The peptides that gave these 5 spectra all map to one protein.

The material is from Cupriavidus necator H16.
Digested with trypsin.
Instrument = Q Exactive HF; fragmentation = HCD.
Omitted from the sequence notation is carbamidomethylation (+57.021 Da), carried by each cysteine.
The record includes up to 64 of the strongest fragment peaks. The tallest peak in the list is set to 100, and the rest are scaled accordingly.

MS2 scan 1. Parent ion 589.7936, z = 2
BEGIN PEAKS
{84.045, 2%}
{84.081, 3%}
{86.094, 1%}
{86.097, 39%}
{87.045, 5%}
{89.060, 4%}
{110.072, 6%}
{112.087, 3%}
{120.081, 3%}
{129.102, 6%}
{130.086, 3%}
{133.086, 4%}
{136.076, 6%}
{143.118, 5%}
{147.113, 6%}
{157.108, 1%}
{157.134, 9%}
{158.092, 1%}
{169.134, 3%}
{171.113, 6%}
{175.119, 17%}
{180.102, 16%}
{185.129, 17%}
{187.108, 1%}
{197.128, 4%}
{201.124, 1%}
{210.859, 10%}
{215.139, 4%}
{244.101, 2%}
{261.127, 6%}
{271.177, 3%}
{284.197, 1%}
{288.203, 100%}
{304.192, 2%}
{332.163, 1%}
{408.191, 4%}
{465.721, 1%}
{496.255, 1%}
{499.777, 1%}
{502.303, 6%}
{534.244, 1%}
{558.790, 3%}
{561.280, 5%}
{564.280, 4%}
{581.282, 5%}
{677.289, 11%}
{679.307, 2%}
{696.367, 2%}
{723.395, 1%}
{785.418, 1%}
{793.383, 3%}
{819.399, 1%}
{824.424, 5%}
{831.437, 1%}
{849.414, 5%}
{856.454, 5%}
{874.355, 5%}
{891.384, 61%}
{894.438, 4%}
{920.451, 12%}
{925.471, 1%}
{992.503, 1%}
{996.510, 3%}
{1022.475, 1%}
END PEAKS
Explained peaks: 175.119 is y1 +R | 288.203 is y2 +I | 502.303 is y4 +VD | 1022.475 is y8 | 677.289 is b5 | 891.384 is b7 +VD | 157.108 is y1-H2O | 158.092 is y1-NH3 | 271.177 is y2-NH3 | 874.355 is b7-NH3 | 581.282 is parent-NH3 2+ | 84.045 is immonium E-H2O | 86.097 is immonium L/I | 112.087 is immonium R-NH3 | 120.081 is immonium F
Assignment: RFEEDVDIR
Match confidence: secure, 99%
Competing matches: none in contention

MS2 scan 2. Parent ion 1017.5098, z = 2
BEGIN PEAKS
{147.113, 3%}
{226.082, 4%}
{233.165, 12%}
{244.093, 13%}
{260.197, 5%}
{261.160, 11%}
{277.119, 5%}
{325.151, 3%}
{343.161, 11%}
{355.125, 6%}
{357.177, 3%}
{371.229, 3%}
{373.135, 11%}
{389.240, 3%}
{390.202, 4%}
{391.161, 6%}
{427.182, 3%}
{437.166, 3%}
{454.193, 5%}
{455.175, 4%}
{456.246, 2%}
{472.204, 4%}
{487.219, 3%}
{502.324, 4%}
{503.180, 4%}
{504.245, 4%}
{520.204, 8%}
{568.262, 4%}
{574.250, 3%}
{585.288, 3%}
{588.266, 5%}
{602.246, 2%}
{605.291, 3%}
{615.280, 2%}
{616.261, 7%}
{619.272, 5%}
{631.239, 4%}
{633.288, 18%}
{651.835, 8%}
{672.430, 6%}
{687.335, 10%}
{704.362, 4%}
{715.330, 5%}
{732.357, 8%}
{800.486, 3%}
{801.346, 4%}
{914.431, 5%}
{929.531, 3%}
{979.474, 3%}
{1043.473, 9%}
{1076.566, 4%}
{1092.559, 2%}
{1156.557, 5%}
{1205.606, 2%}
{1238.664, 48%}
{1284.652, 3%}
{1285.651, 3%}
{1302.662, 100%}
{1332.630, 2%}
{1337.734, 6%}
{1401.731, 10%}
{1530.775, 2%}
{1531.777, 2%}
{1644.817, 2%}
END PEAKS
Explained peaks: 147.113 is y1 +K | 260.197 is y2 +I | 389.240 is y3 +E | 502.324 is y4 +L | 672.430 is y6 +GL | 800.486 is y7 +Q | 929.531 is y8 +E | 1076.566 is y9 +M(+15.99) | 1205.606 is y10 +E | 1302.662 is y11 +P | 651.835 is y11 2+ | 1401.731 is y12 +V | 1530.775 is y13 +E | 1644.817 is y14 +N | 261.160 is b2 +LF | 390.202 is b3 +E | 504.245 is b4 +N | 633.288 is b5 +E | 732.357 is b6 +V | 371.229 is y3-H2O | 1238.664 is y11-CH4SO | 1284.652 is y11-H2O | 1337.734 is y12-CH4SO | 487.219 is b4-NH3 | 615.280 is b5-H2O | 616.261 is b5-NH3 | 715.330 is b6-NH3 | 233.165 is a2 | 605.291 is a5 | 704.362 is a6 | 226.082 is internal EN-H2O | 244.093 is internal EN | 277.119 is internal FE | 325.151 is internal NEV-H2O | 343.161 is internal NEV | 355.125 is internal ENE-H2O | 373.135 is internal ENE | 391.161 is internal FEN | 472.204 is internal ENEV | 503.180 is internal PEM(+15.99)E | 520.204 is internal FENE | 631.239 is internal PEM(+15.99)EQ | 1285.651 is y11-H2O isotope | 1531.777 is y13 isotope
Assignment: LFENEVPEM(+15.99)EQGLLEIK
Match confidence: secure, 99%
Competing matches: none in contention

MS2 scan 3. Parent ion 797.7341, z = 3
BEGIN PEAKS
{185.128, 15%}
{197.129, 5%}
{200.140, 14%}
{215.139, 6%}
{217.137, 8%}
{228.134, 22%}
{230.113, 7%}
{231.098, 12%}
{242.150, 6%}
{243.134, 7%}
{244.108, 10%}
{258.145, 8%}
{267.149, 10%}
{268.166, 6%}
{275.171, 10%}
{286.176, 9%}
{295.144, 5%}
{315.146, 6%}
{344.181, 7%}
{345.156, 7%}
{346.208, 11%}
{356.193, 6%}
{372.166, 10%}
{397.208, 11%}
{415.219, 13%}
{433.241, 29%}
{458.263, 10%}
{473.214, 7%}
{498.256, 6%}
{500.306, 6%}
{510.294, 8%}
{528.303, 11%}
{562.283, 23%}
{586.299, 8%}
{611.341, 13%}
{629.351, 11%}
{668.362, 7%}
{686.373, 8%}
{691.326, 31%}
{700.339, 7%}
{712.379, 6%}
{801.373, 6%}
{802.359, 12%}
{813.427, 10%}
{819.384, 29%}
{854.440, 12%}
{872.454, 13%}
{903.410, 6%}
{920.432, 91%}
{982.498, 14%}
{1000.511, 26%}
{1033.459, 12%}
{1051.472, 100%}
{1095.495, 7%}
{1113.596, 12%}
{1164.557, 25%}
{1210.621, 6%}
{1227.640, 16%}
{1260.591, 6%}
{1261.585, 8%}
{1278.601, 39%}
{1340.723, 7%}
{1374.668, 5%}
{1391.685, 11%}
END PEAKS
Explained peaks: 275.171 is y2 +QK | 346.208 is y3 +A | 433.241 is y4 +S | 562.283 is y5 +E | 691.326 is y6 +E | 819.384 is y7 +Q | 920.432 is y8 +T | 1051.472 is y9 +M | 1164.557 is y10 +I | 1278.601 is y11 +N | 1391.685 is y12 +I | 185.128 is b2 +LA | 286.176 is b3 +T | 415.219 is b4 +E | 528.303 is b5 +L | 629.351 is b6 +T | 686.373 is b7 +G | 872.454 is b8 +W | 1000.511 is b9 +Q | 1113.596 is b10 +I | 1227.640 is b11 +N | 1340.723 is b12 +I | 258.145 is y2-NH3 | 801.373 is y7-H2O | 802.359 is y7-NH3 | 903.410 is y8-NH3 | 1033.459 is y9-H2O | 1260.591 is y11-H2O | 1261.585 is y11-NH3 | 1374.668 is y12-NH3 | 268.166 is b3-H2O | 397.208 is b4-H2O | 510.294 is b5-H2O | 611.341 is b6-H2O | 668.362 is b7-H2O | 854.440 is b8-H2O | 982.498 is b9-H2O | 1210.621 is b11-NH3 | 500.306 is a5 | 197.129 is internal LT-H2O | 200.140 is internal IN-CO | 215.139 is internal LT | 228.134 is internal IN | 230.113 is internal TQ | 231.098 is internal TE | 242.150 is internal QI | 243.134 is internal EL | 244.108 is internal GW | 315.146 is internal WQ | 344.181 is internal TEL | 345.156 is internal TGW | 356.193 is internal QIN | 372.166 is internal GWQ | 473.214 is internal TGWQ
Assignment: LATELTGWQINIMTQEESAQK
Match confidence: secure, 99%
Competing matches: none in contention

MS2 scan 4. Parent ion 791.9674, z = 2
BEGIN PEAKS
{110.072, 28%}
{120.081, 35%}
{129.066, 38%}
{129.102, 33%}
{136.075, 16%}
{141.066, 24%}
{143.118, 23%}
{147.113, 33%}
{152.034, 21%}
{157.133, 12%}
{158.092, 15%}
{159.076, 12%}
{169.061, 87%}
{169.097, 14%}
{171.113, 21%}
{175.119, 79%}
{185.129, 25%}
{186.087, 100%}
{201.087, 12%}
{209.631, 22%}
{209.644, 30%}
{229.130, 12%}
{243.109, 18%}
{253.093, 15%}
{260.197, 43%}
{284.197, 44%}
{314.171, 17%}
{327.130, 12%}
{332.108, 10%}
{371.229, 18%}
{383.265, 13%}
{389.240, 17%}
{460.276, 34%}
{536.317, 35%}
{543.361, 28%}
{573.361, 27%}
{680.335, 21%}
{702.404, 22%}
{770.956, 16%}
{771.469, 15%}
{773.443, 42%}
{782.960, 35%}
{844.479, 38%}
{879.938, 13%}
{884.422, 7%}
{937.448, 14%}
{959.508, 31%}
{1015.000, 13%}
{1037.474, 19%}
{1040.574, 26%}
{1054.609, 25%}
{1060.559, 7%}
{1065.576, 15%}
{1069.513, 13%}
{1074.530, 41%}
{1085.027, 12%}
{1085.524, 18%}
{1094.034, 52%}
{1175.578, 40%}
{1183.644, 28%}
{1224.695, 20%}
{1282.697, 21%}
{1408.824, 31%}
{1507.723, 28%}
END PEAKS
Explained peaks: 175.119 is y1 +R | 543.361 is y5 | 771.469 is y7 +VE | 536.317 is y10 2+ +SGR | 171.113 is b2 +GL | 284.197 is b3 +I | 383.265 is b4 +V | 1040.574 is b10 | 1224.695 is b12 +AL | 1408.824 is b14 +LA | 158.092 is y1-NH3 | 229.130 is y2-NH3 | 1054.609 is y10-NH3 | 1183.644 is y11-NH3 | 143.118 is a2 | 782.960 is parent-H2O 2+ | 314.171 is internal EAL
Assignment: GLIVESGRVEALLAR
Match confidence: secure, 99%
Competing matches: none in contention

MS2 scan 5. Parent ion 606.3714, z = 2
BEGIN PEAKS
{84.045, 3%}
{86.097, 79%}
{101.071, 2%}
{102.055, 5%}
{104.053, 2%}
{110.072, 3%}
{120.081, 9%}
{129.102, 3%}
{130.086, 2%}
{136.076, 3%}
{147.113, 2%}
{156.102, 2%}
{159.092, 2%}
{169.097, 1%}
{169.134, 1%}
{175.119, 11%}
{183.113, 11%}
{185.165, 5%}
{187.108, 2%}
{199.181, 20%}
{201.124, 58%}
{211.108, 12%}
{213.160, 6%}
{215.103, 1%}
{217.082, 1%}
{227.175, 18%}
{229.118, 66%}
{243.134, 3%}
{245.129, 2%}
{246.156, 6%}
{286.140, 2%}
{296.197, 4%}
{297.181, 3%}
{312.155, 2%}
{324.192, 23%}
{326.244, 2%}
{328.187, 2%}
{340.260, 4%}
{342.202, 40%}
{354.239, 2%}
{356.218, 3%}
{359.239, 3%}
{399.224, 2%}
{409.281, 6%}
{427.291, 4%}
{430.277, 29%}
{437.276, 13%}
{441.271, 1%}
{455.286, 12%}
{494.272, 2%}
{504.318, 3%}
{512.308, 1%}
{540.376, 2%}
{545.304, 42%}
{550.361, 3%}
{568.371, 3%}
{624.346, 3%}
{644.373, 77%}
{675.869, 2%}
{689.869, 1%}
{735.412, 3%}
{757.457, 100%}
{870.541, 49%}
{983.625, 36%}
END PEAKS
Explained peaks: 175.119 is y1 +R | 246.156 is y2 +A | 359.239 is y3 +L | 430.277 is y4 +A | 545.304 is y5 +D | 644.373 is y6 +V | 757.457 is y7 +L | 870.541 is y8 +L | 983.625 is y9 +L | 229.118 is b2 +EV | 342.202 is b3 +L | 455.286 is b4 +L | 568.371 is b5 +L | 211.108 is b2-H2O | 324.192 is b3-H2O | 437.276 is b4-H2O | 550.361 is b5-H2O | 102.055 is a1 | 201.124 is a2 | 427.291 is a4 | 540.376 is a5 | 185.165 is internal VL-CO | 187.108 is internal VD-CO | 199.181 is internal LL-CO | 213.160 is internal VL | 215.103 is internal VD | 227.175 is internal LL | 286.140 is internal VDA | 326.244 is internal VLL | 328.187 is internal LVD | 340.260 is internal LLL | 399.224 is internal LVDA | 441.271 is internal LLVD | 84.045 is immonium E-H2O | 86.097 is immonium L/I
Assignment: EVLLLVDALAR
Match confidence: secure, 99%
Competing matches: none in contention

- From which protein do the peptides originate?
  Transcription termination/antitermination protein NusA (nusA, Q0K9B8).

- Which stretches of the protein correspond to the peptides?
  EVLLLVDALAR (4-14), RFEEDVDIR (38-46), GLIVESGRVEALLAR (152-166), LFENEVPEMEQGLLEIK (210-226), LATELTGWQINIMTQEESAQK (329-349).

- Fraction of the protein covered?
  73 of the 491 residues, or 15%.